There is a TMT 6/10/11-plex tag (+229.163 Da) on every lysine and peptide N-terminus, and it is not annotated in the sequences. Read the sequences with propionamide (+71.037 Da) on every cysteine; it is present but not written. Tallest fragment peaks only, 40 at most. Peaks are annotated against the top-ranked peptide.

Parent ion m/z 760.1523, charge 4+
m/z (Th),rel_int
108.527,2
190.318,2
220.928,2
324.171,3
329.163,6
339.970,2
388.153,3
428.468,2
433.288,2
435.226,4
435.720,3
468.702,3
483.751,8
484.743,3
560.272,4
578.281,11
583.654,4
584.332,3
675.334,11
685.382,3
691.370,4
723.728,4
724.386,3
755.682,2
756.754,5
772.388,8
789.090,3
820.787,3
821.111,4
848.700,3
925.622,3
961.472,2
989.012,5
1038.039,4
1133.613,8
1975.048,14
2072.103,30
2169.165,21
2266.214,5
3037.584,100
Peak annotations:
| m/z | ion |
|---|---|
| 560.27 | b(3)-H2O |
| 578.28 | b(3) |
| 583.65 | y(12)+++ |
| 675.33 | b(4) |
| 691.37 | y(15)+++ |
| 723.73 | y(16)+++ |
| 772.39 | b(5) |
| 820.79 | y(19)+++ |
| 1133.61 | y(17)++ |
| 1975.05 | y(14) |
| 2072.10 | y(15) |
| 2169.17 | y(16) |
| 2266.21 | y(17) |
| 3037.58 | precursor |
Putative IDs:
1. SCSPPPPPPEPTSEGRDSGKEK (prob. 90%)
Modified residues: only the fixed ones | Chemical formula: C122[13C]12H216N31[15N]3O43S | Monoisotopic mass: 3036.5795 Da | Precursor mass error: +0.2 ppm | Intensity explained: 73% | Bonds covered: 7 of 21 | Organism: Mus musculus | Precursor neutral mass: 3036.580 Da

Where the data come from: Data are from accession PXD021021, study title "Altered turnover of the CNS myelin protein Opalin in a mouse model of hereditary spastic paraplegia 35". Sample source (organism): Mus musculus. Sample conditions: material: brain myelin; mixed conditions: wild type and FA2H knockout at 6, 13 and 17 months. Proteins were proteolysed with trypsin. Mass spectrometer: LTQ Orbitrap Velos. Fragment peaks have been charge-reduced to 1+ wherever their charge could be determined.